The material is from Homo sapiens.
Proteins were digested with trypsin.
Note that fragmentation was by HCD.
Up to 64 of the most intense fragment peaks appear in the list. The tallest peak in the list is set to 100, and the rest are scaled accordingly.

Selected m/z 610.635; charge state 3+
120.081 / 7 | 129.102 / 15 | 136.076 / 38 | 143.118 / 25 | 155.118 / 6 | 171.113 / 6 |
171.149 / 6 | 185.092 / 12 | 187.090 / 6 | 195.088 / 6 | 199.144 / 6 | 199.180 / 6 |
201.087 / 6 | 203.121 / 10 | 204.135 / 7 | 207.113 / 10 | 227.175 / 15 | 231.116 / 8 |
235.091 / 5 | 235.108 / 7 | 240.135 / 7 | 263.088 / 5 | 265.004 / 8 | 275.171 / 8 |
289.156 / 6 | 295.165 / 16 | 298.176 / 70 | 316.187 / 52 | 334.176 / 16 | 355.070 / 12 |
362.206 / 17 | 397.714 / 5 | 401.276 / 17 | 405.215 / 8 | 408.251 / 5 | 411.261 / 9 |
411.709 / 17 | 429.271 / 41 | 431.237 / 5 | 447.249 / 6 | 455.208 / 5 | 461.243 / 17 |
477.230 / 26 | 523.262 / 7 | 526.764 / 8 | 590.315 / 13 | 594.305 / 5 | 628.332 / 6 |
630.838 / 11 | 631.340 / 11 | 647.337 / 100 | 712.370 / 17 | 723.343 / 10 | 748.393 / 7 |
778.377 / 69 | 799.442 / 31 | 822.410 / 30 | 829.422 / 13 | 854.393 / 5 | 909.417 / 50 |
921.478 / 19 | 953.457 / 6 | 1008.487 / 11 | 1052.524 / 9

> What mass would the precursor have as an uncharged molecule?
Taking the proton mass 1.00728 off the m/z and then multiplying by 3 gives 1828.883 Da.

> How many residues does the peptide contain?
The peptide is 18 residues long.

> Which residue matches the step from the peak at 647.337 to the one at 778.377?
The spacing of 131.040 matches methionine (M), whose residue mass is 131.040.

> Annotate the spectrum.
y2 204.135, y3 275.171, y4 362.206, y5 477.230, y6 590.315, y7 647.337, y8 778.377, y9 909.417, y9^2 455.208, y10 1008.487, b2 195.088, b5 523.262, b6 594.305, b7 723.343, b8 822.410, b8^2 411.709, b9 921.478, b9^2 461.243, b10 1052.524, b10^2 526.764, y1-H2O 129.102, GL-CO internal 143.118, GL internal 171.113, VV-CO internal 171.149, VV internal 199.144, AE internal 201.087, VM-CO internal 203.121, VM internal 231.116, MM internal 263.088

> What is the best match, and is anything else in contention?
GHKAEAQ(+0.98)VVMMGLDSAGK
Confidence: high, 99%

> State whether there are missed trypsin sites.
1, after K3.

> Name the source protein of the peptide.
ADP-ribosylation factor-like protein 11 (ARL11, Q969Q4), residues 8 to 25.